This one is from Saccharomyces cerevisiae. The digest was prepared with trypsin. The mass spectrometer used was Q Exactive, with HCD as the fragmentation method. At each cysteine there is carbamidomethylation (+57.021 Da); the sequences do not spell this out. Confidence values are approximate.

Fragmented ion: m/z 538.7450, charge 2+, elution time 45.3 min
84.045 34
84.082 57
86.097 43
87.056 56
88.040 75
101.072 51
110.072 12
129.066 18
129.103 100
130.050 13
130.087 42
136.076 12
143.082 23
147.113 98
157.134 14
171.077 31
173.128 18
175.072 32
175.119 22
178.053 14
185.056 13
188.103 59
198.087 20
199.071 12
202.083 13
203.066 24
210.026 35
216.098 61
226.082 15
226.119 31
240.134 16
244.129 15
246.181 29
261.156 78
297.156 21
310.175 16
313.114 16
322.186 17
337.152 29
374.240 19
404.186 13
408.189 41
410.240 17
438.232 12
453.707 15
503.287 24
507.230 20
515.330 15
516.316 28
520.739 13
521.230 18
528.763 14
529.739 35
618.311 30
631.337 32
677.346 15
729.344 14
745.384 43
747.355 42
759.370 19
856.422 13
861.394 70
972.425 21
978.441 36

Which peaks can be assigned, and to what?
147.113  y1
261.156  y2
374.240  y3
503.287  y4
618.311  y5
747.355  y6
861.394  y7
216.098  b2
129.103  y1-H2O
130.087  y1-NH3
244.129  y2-NH3
729.344  y6-H2O
198.087  b2-H2O
199.071  b2-NH3
313.114  b3-NH3
87.056  a1
188.103  a2
529.739  prec-H2O++
84.045  imm. E-H2O
84.082  imm. K-NH3
86.097  imm. L/I
88.040  imm. D

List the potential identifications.
NTNEDEINK (near certain, 99%)

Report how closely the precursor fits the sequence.
Error -2.5 ppm vs. calculated m/z 538.7464.

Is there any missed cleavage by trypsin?
No missed sites.

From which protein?
Uncharacterized protein YKL023W (YKL023W, P36103), residues 215 to 223.